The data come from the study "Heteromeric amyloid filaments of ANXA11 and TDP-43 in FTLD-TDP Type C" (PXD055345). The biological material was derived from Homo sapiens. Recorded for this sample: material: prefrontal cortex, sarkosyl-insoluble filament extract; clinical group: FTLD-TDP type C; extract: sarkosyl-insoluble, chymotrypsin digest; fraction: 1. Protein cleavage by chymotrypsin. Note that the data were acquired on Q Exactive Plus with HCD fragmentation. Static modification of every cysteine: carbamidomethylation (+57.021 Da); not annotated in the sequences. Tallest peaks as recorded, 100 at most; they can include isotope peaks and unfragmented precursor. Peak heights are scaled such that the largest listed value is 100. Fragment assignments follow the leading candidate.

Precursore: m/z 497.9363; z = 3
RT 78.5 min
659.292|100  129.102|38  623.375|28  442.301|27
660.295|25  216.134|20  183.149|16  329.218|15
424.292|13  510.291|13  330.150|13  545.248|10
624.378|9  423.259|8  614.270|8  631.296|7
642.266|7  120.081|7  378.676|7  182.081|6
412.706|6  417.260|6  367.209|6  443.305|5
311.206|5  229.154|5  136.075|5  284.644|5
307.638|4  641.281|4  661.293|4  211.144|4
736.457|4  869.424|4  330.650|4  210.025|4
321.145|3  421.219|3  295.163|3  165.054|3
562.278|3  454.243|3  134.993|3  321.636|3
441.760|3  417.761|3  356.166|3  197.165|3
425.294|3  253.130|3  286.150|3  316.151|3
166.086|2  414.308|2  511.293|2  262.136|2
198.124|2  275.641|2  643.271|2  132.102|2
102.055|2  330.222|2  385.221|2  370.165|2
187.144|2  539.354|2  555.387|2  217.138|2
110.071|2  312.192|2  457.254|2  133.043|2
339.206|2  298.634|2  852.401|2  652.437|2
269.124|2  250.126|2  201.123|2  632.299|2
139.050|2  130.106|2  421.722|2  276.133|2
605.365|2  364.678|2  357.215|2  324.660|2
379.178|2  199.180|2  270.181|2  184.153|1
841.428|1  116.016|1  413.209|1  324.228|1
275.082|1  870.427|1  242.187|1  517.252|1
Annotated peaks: 182.081 = y1 +Y, 295.163 = y2 +L, 423.259 = y3 +K, 510.291 = y4 +S, 623.375 = y5 +I, 312.192 = y5^2, 736.457 = y6 +I, 417.260 = y7^2 +P, 286.150 = b2 +ER, 385.221 = b3 +V, 545.248 = b4 +C, 659.292 = b5 +N, 330.150 = b5^2, 378.676 = b6^2 +P, 869.424 = b7 +I, 605.365 = y5-H2O, 269.124 = b2-NH3, 367.209 = b3-H2O, 641.281 = b5-H2O, 642.266 = b5-NH3, 321.145 = b5-H2O^2, 321.636 = b5-NH3^2, 370.165 = b6-NH3^2, 852.401 = b7-NH3, 102.055 = a1, 517.252 = a4, 631.296 = a5, 841.428 = a7, 183.149 = int(PI-CO), 198.124 = int(SK-H2O), 201.123 = int(IS), 211.144 = int(PI), 216.134 = int(SK), 242.187 = int(KL), 275.082 = int(CN), 311.206 = int(ISK-H2O), 324.228 = int(PII), 329.218 = int(ISK), 442.301 = int(IISK), 539.354 = int(PIISK), 652.437 = int(PIISKL), 133.043 = imm. C(cam), 136.075 = imm. Y, 184.153 = int(PI-CO) 13C, 217.138 = int(SK) 13C, 330.222 = int(ISK) 13C, 330.650 = b5^2 13C, 379.178 = b6^2 13C, 417.761 = y7^2 13C, 443.305 = int(IISK) 13C, 511.293 = y4 13C, 624.378 = y5 13C, 632.299 = a5 13C, 643.271 = b5-NH3 13C, 660.295 = b5 13C, 661.293 = b5 13C2, 870.427 = b7 13C
Possible sequences: {"ERVCNPIISKLY": "99%"}
Modifications: only the fixed ones
Formula: C66H110N18O19S
Theoretical neutral mass: 1490.7915 Da
Matched intensity: 72%
Bonds covered: 10 of 11
Protein: Heat shock-related 70 kDa protein 2 (HSPA2, P54652)
Taxon: Homo sapiens
Observed mass: 1490.787 Da